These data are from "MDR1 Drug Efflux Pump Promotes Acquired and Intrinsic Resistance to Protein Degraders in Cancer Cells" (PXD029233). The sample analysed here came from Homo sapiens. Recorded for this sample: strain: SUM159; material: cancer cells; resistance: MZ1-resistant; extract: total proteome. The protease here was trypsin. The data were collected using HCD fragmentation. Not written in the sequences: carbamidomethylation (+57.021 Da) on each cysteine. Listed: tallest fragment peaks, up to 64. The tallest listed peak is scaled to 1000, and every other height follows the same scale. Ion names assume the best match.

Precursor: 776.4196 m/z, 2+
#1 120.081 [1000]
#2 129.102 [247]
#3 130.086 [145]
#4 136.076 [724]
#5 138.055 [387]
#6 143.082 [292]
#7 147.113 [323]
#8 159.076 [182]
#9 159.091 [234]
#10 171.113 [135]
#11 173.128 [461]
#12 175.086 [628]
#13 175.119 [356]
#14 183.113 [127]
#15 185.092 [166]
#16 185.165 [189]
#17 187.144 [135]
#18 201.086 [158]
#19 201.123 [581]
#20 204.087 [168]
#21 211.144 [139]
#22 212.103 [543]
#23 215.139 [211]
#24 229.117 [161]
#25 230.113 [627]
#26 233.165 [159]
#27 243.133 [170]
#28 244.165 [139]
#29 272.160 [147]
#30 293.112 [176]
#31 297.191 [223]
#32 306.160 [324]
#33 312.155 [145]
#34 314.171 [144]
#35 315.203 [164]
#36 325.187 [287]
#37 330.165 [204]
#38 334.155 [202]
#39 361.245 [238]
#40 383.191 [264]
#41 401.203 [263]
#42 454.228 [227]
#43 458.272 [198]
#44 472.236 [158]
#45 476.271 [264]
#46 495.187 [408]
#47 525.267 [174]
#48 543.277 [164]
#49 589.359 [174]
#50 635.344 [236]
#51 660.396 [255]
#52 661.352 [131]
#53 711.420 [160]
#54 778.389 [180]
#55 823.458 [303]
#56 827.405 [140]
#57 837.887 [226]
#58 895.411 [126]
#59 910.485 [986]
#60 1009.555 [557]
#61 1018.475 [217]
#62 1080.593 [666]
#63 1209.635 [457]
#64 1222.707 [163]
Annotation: {"147.113": "y1+ +K", "361.245": "y3+ +TL", "476.271": "y4+ +D", "589.359": "y5+ +I", "660.396": "y6+ +A", "823.458": "y7+ +Y", "910.485": "y8+ +S", "1009.555": "y9+ +V", "1080.593": "y10+ +A", "1209.635": "y11+ +E", "143.082": "b2+ +AA", "230.113": "b3+ +S", "472.236": "b5+ +LE", "543.277": "b6+ +A", "129.102": "y1-H2O+", "130.086": "y1-NH3+", "212.103": "b3-H2O+", "325.187": "b4-H2O+", "454.228": "b5-H2O+", "525.267": "b6-H2O+", "159.076": "internal AS", "171.113": "internal AV", "173.128": "internal SL-CO", "183.113": "internal SL-H2O", "187.144": "internal TL-CO", "201.086": "internal EA", "201.123": "internal SL", "215.139": "internal TL", "229.117": "internal ID", "243.133": "internal LE", "272.160": "internal ASL", "312.155": "internal SLE-H2O", "314.171": "internal LEA", "330.165": "internal SLE", "401.203": "internal ASLE", "136.076": "imm(Y)"}
Putative IDs:
1. AASLEAVSYAIDTLK | very strong
Modifications: none | Formula: C69H114N16O24 | Theoretical neutral mass: 1550.8192 Da | Mass error: +3.5 ppm | Share of listed intensity explained: 61% | Bond coverage: 12 of 14 | Protein match: Molybdopterin synthase catalytic subunit (MOCS2, O96007) | Location: 145-159 | Observed mass: 1550.825 Da | Residues whose order the peaks leave open: T13-L14